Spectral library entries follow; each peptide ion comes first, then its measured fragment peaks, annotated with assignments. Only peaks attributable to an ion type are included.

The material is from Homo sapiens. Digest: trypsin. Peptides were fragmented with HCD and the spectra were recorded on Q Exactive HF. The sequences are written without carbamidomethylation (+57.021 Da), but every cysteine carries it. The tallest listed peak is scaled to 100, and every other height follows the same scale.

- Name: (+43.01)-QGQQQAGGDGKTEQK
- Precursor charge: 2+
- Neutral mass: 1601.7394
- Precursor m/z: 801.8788
    m/z (Th)    INTENSITY   assignment
      129.10           34       y1-H2O
      130.09           24       y1-NH3
      147.11           20           y1
      172.07           58           b1
      212.07           19       b2-NH3
      229.09           24           b2
      257.13           20  internal QQ
      257.16           18       y2-H2O
      258.15           30       y2-NH3
      275.17           33           y2
      314.15           25 internal GQQ
      340.13           36       b3-NH3
      357.16           18           b3
      485.21           24           b4
      505.27           26           y4
      615.30           23    y12-NH3++
      690.38           37           y6
      716.34           52        y14++
      793.37           76 precursor-NH3++
      919.45          100           y9
      990.49           90          y10
     1101.52           37      y11-NH3
     1229.58           23      y12-NH3
     1431.69           19          y14
$$$$
Estimated confidence: 85%